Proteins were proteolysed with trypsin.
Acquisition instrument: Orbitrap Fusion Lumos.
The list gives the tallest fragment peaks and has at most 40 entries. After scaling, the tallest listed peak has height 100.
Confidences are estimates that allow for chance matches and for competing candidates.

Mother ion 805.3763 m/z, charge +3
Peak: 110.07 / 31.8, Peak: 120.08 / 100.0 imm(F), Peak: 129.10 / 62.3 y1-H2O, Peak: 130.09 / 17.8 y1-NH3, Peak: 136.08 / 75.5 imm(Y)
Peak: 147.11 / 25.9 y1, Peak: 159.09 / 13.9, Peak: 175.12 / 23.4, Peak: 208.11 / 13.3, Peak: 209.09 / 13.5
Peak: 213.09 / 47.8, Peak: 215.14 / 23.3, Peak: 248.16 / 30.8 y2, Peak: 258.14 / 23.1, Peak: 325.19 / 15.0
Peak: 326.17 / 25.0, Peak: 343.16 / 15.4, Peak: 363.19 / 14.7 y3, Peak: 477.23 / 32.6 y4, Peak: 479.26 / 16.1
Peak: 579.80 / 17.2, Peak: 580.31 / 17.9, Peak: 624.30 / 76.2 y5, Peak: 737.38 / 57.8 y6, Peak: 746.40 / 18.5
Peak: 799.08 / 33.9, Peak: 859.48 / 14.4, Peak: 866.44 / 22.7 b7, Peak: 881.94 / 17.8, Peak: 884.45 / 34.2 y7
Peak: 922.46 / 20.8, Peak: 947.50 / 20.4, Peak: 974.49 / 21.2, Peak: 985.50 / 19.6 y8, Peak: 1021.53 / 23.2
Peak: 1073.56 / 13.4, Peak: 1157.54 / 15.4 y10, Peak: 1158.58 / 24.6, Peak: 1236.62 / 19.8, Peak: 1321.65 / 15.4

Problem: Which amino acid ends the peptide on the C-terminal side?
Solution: That is lysine (K).

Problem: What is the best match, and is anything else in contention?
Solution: FKDVVNYFDEGDTFIFNDTK, probability 99%
Probably co-isolated: QPVPDIVNEVYHVNDLTFGQK [z=3] - 325.19 is b3; 479.26 is y4; 580.31 is y5; 922.46 is y8; 1021.53 is y9; 1321.65 is y11